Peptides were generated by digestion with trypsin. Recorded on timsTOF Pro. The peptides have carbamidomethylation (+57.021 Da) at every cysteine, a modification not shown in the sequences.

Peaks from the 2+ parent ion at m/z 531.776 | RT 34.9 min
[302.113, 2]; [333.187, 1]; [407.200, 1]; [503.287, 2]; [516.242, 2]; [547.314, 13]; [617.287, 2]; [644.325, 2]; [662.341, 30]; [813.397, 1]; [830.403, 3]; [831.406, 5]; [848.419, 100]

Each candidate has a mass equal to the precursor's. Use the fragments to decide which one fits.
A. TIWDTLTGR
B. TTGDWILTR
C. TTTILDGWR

A, which is TIWDTLTGR. b and y ions matched to peaks: 6 for A, 0 for B and 0 for C.

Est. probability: 0.99
Peaks accounted for:
| m/z | ion |
|---|---|
| 333.187 | y3 |
| 547.314 | y5 |
| 662.341 | y6 |
| 848.419 | y7 |
| 516.242 | b4 |
| 617.287 | b5 |
| 644.325 | y6-18 |
| 830.403 | y7-18 |
| 302.113 | internal WD |